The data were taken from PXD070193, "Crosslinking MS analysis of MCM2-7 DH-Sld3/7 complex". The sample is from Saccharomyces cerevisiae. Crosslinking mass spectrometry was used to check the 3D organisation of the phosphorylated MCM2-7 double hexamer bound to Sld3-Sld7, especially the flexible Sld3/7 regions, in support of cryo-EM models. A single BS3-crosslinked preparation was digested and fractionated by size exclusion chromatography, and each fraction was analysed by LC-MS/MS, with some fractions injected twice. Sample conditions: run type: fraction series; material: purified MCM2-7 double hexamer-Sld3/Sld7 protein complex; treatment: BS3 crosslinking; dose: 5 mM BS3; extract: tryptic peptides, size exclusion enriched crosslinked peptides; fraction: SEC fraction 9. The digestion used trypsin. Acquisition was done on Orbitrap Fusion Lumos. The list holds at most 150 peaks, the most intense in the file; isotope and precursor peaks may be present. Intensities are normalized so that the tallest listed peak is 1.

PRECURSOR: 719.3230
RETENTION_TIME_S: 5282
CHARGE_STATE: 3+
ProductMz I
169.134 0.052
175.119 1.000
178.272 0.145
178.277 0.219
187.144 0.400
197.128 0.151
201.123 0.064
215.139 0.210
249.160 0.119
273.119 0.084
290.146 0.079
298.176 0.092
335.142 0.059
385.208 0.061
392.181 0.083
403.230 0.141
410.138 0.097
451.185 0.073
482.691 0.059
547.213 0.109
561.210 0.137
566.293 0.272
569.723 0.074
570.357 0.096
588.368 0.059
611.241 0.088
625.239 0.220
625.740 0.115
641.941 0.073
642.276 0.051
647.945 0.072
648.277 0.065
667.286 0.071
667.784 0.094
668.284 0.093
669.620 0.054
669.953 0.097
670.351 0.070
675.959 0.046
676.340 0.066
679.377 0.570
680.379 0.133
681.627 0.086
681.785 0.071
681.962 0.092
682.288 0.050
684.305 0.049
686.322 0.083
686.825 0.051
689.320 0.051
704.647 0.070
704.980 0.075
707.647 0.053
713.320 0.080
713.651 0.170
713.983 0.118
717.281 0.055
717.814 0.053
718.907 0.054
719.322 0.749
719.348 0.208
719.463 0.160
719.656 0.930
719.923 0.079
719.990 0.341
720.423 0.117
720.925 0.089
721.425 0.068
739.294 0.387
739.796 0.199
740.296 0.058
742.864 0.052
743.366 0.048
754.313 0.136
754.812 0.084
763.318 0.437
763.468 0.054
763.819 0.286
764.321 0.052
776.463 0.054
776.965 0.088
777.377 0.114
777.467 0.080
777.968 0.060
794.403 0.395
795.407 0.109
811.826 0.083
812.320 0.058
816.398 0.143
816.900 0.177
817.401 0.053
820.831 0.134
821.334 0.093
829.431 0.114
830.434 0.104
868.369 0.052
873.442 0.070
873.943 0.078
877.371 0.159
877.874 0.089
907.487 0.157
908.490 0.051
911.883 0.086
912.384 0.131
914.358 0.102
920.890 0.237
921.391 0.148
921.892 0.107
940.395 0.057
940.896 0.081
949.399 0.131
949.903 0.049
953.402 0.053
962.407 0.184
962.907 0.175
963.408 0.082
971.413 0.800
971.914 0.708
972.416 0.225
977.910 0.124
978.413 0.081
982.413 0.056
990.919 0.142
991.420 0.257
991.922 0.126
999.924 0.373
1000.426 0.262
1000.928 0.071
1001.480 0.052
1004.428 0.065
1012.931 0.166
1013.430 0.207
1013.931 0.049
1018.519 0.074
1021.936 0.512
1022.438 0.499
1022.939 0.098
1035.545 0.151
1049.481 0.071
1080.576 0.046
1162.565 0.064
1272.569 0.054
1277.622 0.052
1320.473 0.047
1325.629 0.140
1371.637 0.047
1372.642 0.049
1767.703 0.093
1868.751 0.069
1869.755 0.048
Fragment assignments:
ion	m/z
y1	175.119
a2	187.144
b2-H2O	197.128
int(SL)	201.123
b2	215.139
y2-NH3	273.119
y2	290.146
b3-H2O	298.176
b4-H2O	385.208
int(LDY)	392.181
y3	403.230
y4	566.293
y15 3+	647.945
y15 3+ 13C	648.277
y5	679.377
y5 13C	680.379
y16 3+	681.627
y10 2+	681.785
y16 3+ 13C	681.962
y10 2+ 13C	682.288
precursor-H2O 3+	713.320
precursor-NH3 3+	713.651
precursor-NH3 3+ 13C	713.983
precursor 3+	719.322
precursor 3+ 13C	719.656
precursor 3+ 13C2	719.990
y11-H2O 2+	754.313
y11-H2O 2+ 13C	754.812
y11 2+	763.318
y11 2+ 13C	763.819
y11 2+ 13C2	764.321
y6-NH3	777.377
y12-H2O 2+	811.826
y12 2+	820.831
y12 2+ 13C	821.334
y13-H2O 2+	868.369
y13 2+	877.371
y13 2+ 13C	877.874
y7	907.487
y7 13C	908.490
y14-H2O 2+	911.883
y14-NH3 2+	912.384
y14 2+	920.890
y14 2+ 13C	921.391
y14 2+ 13C2	921.892
y15-H2O 2+	962.407
y15-H2O 2+ 13C	962.907
y15-H2O 2+ 13C2	963.408
y15 2+	971.413
y15 2+ 13C	971.914
y15 2+ 13C2	972.416
y16-H2O 2+	1012.931
y16-H2O 2+ 13C	1013.430
y16-H2O 2+ 13C2	1013.931
y8-NH3	1018.519
y16 2+	1021.936
y16 2+ 13C	1022.438
y16 2+ 13C2	1022.939
y8	1035.545
Proposed peptides:
1) ITTSLDYC(cam)EQLDLYLDR plus a calcium ion in place of two protons (+37.947 Da), site not determined (0.90)
Neutral mass: 2154.947 Da